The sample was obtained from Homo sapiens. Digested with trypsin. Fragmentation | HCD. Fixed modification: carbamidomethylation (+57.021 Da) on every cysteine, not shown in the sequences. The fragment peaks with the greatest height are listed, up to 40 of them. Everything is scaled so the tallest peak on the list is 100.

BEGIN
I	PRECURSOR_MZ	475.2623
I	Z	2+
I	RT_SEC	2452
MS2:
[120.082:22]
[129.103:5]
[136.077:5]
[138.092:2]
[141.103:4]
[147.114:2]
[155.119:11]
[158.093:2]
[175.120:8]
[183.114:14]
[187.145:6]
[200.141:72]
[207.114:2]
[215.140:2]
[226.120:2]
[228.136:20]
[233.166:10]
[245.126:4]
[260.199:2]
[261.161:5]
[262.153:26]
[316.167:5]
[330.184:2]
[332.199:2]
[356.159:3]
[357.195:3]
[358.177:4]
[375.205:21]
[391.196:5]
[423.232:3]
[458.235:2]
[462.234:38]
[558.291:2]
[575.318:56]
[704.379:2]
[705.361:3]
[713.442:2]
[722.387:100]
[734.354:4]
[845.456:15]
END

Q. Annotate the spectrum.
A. y(1) (175.120) | y(2) (262.153) | y(3) (391.196) | y(4) (462.234) | y(5) (575.318) | y(6) (722.387) | b(2) (228.136) | b(3) (375.205) | y(1)-NH3 (158.093) | y(2)-NH3 (245.126) | y(5)-NH3 (558.291) | y(6)-H2O (704.379) | y(6)-NH3 (705.361) | b(3)-H2O (357.195) | b(3)-NH3 (358.177) | a(2) (200.141) | internal-LF-CO (233.166) | internal-LF (261.161) | internal-FIA (332.199) | immonium F (120.082)

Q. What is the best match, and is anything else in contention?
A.
1. NLFIAESR - 99%